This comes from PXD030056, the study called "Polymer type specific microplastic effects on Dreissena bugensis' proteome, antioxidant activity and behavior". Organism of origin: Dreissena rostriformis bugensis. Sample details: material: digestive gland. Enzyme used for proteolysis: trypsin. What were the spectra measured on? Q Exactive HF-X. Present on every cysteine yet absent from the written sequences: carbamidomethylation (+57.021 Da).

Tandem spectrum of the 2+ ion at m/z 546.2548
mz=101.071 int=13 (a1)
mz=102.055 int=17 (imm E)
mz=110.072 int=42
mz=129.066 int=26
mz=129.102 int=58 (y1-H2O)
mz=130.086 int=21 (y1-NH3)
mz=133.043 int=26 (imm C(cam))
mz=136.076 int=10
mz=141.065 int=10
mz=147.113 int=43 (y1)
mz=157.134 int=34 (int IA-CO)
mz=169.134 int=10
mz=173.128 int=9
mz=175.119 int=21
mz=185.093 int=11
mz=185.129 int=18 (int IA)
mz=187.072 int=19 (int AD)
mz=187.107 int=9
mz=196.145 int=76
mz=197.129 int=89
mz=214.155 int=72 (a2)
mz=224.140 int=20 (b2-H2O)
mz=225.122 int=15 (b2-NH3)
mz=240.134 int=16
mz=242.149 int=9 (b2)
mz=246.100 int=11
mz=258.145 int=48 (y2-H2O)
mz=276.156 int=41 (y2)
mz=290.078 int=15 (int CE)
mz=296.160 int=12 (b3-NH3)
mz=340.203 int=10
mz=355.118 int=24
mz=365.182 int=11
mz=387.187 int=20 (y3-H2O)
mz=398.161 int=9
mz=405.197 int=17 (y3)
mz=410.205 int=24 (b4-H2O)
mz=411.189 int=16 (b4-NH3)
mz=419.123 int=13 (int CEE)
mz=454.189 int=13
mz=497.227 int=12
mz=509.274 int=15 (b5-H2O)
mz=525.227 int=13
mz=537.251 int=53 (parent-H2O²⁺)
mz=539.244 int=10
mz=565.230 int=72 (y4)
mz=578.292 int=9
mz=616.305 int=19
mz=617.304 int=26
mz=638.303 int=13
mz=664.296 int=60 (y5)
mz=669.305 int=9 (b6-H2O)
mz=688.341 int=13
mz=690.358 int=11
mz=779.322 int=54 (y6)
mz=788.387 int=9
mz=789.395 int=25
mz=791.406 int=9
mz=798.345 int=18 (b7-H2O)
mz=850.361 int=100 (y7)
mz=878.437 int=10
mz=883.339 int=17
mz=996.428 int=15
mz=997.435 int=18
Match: QIADVCEEK
Match confidence: high
Runners-up: n/a
Molecular formula: C44H74N12O18S
Calculated mass: 1090.4965 Da
Explained intensity: 60%
Bonds covered: 7 of 8
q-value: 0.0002
Measured neutral mass: 1090.495 Da